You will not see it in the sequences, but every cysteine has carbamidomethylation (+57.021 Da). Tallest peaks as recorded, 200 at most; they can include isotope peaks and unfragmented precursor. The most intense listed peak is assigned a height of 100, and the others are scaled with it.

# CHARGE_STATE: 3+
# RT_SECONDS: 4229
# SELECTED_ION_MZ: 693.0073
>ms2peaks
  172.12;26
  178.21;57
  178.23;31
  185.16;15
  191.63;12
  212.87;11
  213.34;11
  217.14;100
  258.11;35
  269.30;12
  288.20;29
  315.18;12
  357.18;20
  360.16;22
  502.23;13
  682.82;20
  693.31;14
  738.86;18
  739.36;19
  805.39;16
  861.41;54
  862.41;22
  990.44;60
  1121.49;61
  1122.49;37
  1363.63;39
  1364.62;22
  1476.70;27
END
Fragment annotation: 217.14 is a2; 258.11 is DAA internal; 288.20 is y2; 357.18 is DAAV internal; 360.16 is b3; 502.23 is b5; 738.86 is y12^2; 739.36 is y12^2 isotope; 861.41 is y8; 862.41 is y8 isotope; 990.44 is y9; 1121.49 is y10; 1122.49 is y10 isotope; 1363.63 is y11; 1476.70 is y12
Peptide call: MLDAAVIK(gg)MEGGTENDLR (confidence 90%)
Modified residues: a diglycine remnant of ubiquitin on K8
Chemical formula: C85H145N25O31S2
Intensity explained: 68%
Backbone bonds with an ion: 8 of 17
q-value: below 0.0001
Source protein: Serrate RNA effector molecule homolog (SRRT, Q9BXP5)
Taxon: Homo sapiens

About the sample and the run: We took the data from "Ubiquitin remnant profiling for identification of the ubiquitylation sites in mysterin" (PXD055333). The sample under study is from Homo sapiens. Conditions of this sample: strain: HEK293T; material: cells; genotype: mysterin RING finger and ATPase mutant (H4014N/K2426A/K2775A) overexpression; extract: K-ε-GG ubiquitin remnant peptide enrichment. The protein sample was treated with trypsin for digestion. The instrument was Orbitrap Fusion Lumos, and the fragmentation method was HCD.